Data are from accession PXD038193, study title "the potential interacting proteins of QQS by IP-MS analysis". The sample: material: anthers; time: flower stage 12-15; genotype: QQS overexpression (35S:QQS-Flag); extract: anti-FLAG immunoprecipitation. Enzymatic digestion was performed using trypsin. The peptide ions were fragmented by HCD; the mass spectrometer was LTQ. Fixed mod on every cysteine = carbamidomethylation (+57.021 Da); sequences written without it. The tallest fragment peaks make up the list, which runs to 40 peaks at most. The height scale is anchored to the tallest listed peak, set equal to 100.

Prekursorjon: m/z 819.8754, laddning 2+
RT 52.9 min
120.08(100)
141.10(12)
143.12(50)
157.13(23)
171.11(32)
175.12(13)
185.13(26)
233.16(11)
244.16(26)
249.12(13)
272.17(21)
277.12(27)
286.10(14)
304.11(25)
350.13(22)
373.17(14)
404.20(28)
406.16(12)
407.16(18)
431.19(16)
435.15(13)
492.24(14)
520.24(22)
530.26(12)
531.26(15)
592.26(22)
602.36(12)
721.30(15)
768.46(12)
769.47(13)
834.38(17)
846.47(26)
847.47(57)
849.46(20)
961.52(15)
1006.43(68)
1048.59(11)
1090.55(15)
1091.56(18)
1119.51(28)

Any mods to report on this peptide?
No, nothing to report.

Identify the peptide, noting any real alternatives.
GISDFLGDLEGMCPK
Match probability: 99%
Not ruled out: none found

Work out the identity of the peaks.
immonium F (120.08), a2 (143.12), b2 (171.11), y2 (244.16), int SDF (350.13), b4 (373.17), y3 (404.20), int LEGM (431.19), a5 (492.24), b5 (520.24), y5 (592.26), y6 (721.30), y7 (834.38), y9 (1006.43), y10 (1119.51)

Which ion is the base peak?
The identity of the m/z 120.08 peak is immonium F: the immonium ion of phenylalanine.